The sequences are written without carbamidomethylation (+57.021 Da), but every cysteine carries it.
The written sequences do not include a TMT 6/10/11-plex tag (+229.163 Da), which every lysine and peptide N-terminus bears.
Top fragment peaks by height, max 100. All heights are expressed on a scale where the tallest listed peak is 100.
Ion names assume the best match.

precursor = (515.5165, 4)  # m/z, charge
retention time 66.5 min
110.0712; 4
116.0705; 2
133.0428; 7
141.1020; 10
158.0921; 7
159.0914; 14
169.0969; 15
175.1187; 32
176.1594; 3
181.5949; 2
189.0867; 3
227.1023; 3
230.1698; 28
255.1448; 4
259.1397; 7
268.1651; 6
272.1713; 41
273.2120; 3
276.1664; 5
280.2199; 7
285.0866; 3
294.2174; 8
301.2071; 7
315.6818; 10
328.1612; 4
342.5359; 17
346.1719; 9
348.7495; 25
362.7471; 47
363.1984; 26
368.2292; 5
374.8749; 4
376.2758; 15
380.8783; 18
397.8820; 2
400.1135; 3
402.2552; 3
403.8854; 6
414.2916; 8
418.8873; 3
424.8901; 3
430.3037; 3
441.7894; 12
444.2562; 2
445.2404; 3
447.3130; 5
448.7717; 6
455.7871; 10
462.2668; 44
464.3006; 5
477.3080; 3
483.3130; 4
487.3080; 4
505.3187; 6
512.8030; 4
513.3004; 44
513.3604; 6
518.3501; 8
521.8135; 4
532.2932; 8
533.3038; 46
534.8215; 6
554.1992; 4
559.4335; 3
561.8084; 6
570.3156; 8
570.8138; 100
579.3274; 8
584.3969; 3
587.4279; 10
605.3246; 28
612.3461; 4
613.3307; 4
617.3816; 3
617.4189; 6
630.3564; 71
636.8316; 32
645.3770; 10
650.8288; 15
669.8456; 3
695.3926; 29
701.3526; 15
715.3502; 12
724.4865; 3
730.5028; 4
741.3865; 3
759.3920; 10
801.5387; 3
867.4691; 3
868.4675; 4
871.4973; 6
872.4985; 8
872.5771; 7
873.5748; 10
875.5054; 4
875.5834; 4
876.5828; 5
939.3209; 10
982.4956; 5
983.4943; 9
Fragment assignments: 175.1187 is y1 +R; 276.1664 is y2 +T; 363.1984 is y3 +S; 462.2668 is y4 +V; 533.3038 is y5 +A; 630.3564 is y6 +P; 315.6818 is y6^2+; 759.3920 is y7 +E; 587.4279 is b1 +K; 294.2174 is b1^2+; 724.4865 is b2 +H; 362.7471 is b2^2+; 455.7871 is b3^2+ +W; 513.3004 is b4^2+ +D; 342.5359 is b4^3+; 570.8138 is b5^2+ +D; 380.8783 is b5^3+; 650.8288 is b6^2+ +C; 715.3502 is b7^2+ +E; 158.0921 is y1-17; 259.1397 is y2-17; 346.1719 is y3-17; 444.2562 is y4-18; 445.2404 is y4-17; 612.3461 is y6-18; 613.3307 is y6-17; 741.3865 is y7-18; 561.8084 is b5-18^2+; 559.4335 is a1; 141.1020 is internal PA-28; 169.0969 is internal PA; 189.0867 is internal ST; 227.1023 is internal EP; 268.1651 is internal PAV; 554.1992 is internal HWDD; 110.0712 is Imm-H; 133.0428 is Imm-C(cam); 159.0914 is Imm-W; 230.1698 is intact tag
Best hit: KHWDDCEPAVSTR
How sure: 0.99
Modifications: only the fixed ones | Theoretical neutral mass: 2058.0359 Da | Bonds covered: 12 of 12 | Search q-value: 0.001 | Measured neutral mass: 2058.037 Da | Residues whose order the peaks leave open: none

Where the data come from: In terms of species, the sample is from Sus scrofa domesticus. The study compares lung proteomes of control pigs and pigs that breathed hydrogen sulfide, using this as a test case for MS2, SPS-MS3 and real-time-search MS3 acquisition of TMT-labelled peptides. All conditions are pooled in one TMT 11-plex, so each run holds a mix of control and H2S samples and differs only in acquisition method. Sample conditions: material: lung tissue; tmt mix: control and hydrogen sulfide inhalation lung samples; fraction: fraction 4. Digestion: trypsin. Spectra were recorded on Orbitrap Fusion Lumos using HCD fragmentation.